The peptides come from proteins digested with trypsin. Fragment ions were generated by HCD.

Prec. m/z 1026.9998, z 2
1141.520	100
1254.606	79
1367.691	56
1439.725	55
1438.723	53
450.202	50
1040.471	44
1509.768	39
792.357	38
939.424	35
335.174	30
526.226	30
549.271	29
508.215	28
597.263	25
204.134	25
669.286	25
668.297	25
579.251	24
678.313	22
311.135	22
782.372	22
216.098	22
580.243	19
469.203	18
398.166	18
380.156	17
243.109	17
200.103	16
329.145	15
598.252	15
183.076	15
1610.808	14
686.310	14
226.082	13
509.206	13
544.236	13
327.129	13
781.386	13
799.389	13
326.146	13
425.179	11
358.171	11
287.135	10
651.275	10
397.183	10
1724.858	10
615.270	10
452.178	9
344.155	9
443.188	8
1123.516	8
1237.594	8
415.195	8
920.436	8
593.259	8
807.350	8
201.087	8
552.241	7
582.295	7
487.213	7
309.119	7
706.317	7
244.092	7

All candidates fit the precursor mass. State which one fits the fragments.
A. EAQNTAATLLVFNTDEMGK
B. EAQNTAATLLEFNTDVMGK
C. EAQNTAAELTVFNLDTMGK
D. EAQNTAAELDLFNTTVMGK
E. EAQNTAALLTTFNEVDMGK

Option E, EAQNTAALLTTFNEVDMGK. The number of matched b and y ions is 15 for A, 15 for B, 13 for C, 13 for D and 22 for E.

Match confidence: 99%
Annotated peaks: b2-H2O 183.076 | internal-AQ 200.103 | b2 201.087 | y2 204.134 | internal-NT 216.098 | internal-NE-H2O 226.082 | internal-QN 243.109 | internal-NE 244.092 | internal-NTA 287.135 | b3-H2O 311.135 | internal-QNT-H2O 326.146 | b3 329.145 | y3 335.174 | internal-QNT 344.155 | internal-NTAA 358.171 | a4 415.195 | b4-H2O 425.179 | b4 443.188 | y4 450.202 | b5-H2O 526.226 | b5 544.236 | y5 549.271 | b6-H2O 597.263 | b6-NH3 598.252 | b6 615.270 | b7-H2O 668.297 | b7-NH3 669.286 | y6 678.313 | b7 686.310 | b8-H2O 781.386 | b8-NH3 782.372 | y7 792.357 | b8 799.389 | y8 939.424 | y9 1040.471 | y10-H2O 1123.516 | y10 1141.520 | y11 1254.606 | y12 1367.691 | y13 1438.723 | y13 isotope 1439.725 | y14 1509.768 | y15 1610.808 | y16 1724.858